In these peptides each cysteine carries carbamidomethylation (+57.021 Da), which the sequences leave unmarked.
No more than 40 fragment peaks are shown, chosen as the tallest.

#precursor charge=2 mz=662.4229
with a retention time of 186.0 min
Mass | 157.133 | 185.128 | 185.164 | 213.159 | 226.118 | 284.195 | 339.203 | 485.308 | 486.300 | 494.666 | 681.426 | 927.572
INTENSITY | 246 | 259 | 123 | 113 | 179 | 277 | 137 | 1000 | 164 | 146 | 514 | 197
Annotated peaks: y4 at 485.308; y6 +PV at 681.426; y8 +FV at 927.572; b2 +AI at 185.128; b3 +V at 284.195; a2 at 157.133; int. IV-CO at 185.164; int. IV at 213.159; int. PQ at 226.118; int. PQL at 339.203
Best candidate: AIVIFVPVPQLK - fairly confident
Modifications: none
Molecular formula: C66H110N14O14
Calculated mass: 1322.8326 Da
Error: -1.0 ppm
Explained intensity: 91%
Backbone bonds with an ion: 5 of 11
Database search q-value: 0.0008
Neutral mass: 1322.831 Da

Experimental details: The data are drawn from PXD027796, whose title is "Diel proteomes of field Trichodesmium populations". Conditions of this sample: organism: Trichodesmium; material: colonies of mixed morphology; setting: open ocean surface, subtropical Atlantic; extract: SDS protein extract, tryptic digest. Peptides were produced with trypsin as the protease. Instrument used: Q Exactive HF.